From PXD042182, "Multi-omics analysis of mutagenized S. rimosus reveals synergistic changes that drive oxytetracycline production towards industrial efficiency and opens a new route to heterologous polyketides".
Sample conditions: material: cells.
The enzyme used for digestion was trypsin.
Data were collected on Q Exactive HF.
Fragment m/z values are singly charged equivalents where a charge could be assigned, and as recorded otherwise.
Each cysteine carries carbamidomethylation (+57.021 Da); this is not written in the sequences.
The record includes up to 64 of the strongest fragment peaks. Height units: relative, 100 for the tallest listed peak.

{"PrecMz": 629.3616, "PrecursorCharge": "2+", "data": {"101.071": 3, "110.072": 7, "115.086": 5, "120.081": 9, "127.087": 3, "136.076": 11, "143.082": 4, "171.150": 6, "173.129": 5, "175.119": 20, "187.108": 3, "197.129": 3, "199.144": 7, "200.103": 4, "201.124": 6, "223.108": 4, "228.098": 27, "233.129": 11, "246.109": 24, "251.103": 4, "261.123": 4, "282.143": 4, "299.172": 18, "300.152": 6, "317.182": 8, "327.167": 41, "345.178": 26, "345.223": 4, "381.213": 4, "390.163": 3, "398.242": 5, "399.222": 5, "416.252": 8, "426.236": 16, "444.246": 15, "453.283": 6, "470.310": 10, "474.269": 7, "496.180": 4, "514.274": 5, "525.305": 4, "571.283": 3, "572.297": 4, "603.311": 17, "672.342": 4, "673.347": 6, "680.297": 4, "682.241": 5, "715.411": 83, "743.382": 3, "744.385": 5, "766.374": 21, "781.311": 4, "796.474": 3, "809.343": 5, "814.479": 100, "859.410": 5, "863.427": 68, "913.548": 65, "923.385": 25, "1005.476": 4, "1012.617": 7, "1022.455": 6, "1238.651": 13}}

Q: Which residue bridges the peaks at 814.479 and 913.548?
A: Difference 99.069, in line with valine (V) (residue mass 99.068).

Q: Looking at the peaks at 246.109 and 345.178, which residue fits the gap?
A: The difference is 99.069, which corresponds to valine (V), residue mass 99.068.

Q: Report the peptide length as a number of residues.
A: Peptide length = 13 residues.

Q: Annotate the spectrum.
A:
y1 +R	175.119
y4 +PVV	470.310
y7 +SGT	715.411
y8 +V	814.479
y9 +V	913.548
y10 +V	1012.617
b3 +SGT	246.109
b4 +V	345.178
b5 +V	444.246
y4-NH3	453.283
y8-H2O	796.474
b3-H2O	228.098
b4-H2O	327.167
b5-H2O	426.236
b6-H2O	525.305
a4	317.182
a5	416.252
int VV-CO	171.150
int TV-CO	173.129
int VS	187.108
int PV	197.129
int VV	199.144
int TV	201.124

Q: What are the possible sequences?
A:
1. SGTVVVSGTPVVR - 99%

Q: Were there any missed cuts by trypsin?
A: No missed sites.

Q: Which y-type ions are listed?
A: y1, y4, y7, y8, y9 and y10.

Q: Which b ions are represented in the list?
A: b3, b4 and b5.

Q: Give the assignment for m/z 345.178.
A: The m/z 345.178 peak is b4, meaning the first 4 residues (SGTV), charge 1+.